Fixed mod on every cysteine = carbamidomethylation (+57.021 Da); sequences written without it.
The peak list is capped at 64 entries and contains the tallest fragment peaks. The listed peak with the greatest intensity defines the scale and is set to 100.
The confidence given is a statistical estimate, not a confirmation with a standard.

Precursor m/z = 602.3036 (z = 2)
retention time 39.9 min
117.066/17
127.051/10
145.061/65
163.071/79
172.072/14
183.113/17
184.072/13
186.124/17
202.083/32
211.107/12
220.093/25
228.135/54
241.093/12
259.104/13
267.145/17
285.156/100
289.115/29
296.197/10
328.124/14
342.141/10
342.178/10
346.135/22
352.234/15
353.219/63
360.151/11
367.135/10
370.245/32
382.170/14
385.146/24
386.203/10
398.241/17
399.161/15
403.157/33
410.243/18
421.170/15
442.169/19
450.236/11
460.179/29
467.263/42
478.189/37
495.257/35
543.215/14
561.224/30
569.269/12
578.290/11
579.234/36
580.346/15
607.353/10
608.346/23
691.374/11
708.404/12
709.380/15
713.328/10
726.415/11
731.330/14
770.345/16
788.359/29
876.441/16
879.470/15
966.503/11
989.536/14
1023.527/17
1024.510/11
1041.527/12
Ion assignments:
m/z 163.071: y2 +SG
m/z 220.093: y3 +G
m/z 421.170: y6 +GGS
m/z 478.189: y7 +G
m/z 579.234: y8 +T
m/z 228.135: b2 +LN
m/z 285.156: b3 +G
m/z 398.241: b4 +L
m/z 726.415: b8
m/z 1041.527: b13
m/z 145.061: y2-H2O
m/z 202.083: y3-H2O
m/z 289.115: y4-H2O
m/z 346.135: y5-H2O
m/z 403.157: y6-H2O
m/z 460.179: y7-H2O
m/z 561.224: y8-H2O
m/z 731.330: y10-H2O
m/z 788.359: y11-H2O
m/z 211.107: b2-NH3
m/z 267.145: b3-H2O
m/z 495.257: b6-NH3
m/z 607.353: b7-H2O
m/z 608.346: b7-NH3
m/z 708.404: b8-H2O
m/z 879.470: b11-H2O
m/z 966.503: b12-H2O
m/z 1023.527: b13-H2O
m/z 1024.510: b13-NH3
m/z 370.245: a4
m/z 172.072: NG internal
m/z 259.104: GGGS internal
m/z 342.178: NGLG internal
Match: LNGLGGLTGGGSGSG (confidence 0.99)
PTMs: none
Monoisotopic mass: 1202.5891 Da
Precursor mass error: +2.9 ppm
Intensity explained: 64%

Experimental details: Sample from Homo sapiens. Fragmentation | HCD.